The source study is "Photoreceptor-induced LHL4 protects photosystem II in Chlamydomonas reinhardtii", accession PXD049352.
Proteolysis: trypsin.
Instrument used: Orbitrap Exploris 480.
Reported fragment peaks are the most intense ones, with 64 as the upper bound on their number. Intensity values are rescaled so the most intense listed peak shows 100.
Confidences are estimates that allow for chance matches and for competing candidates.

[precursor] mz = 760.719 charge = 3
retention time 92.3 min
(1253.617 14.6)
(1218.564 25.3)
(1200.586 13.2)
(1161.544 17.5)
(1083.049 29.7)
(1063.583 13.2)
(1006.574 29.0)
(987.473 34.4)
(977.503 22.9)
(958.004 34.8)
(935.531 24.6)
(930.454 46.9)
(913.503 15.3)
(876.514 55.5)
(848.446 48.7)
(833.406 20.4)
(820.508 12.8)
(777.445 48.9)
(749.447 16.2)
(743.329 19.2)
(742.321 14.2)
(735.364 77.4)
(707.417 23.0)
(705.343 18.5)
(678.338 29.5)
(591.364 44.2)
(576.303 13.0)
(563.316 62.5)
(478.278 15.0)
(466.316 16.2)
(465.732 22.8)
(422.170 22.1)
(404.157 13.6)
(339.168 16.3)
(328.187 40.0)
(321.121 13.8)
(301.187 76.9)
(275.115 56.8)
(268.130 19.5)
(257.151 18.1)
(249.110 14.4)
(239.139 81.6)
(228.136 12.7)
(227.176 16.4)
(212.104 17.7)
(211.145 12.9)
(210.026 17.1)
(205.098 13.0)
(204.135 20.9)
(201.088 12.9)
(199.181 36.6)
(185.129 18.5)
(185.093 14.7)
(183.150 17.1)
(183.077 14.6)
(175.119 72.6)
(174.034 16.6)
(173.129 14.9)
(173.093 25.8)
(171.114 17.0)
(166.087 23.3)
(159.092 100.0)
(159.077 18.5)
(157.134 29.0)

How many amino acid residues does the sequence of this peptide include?
The peptide is 23 residues long.

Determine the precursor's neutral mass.
2279.135 Da, from (m/z − 1.00728) × 3.

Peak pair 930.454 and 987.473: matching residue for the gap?
Delta = 57.019; match: glycine (G) (residue mass 57.021).

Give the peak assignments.
immonium W: 159.092
int(GPG): 212.104
int(LGG): 228.136
y10(2+): 465.732
b5: 478.278
y6: 576.303
b6: 591.364
y7: 705.343
a7: 749.447
b7: 777.445
y9: 833.406
b8: 876.514
y10: 930.454
y11: 987.473
y13: 1161.544
y14: 1218.564

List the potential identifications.
HLGGLLWVWGSSGPGAEAESAAK
Confidence: 0.99

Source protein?
Rieske domain-containing protein (CHLRE_06g305650v5, A0A2K3DR97), residues 332 to 354.

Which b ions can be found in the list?
b5, b6, b7 and b8.

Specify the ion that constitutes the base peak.
Identity of m/z 159.092: immonium W - the immonium ion of tryptophan.

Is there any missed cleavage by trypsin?
No missed sites.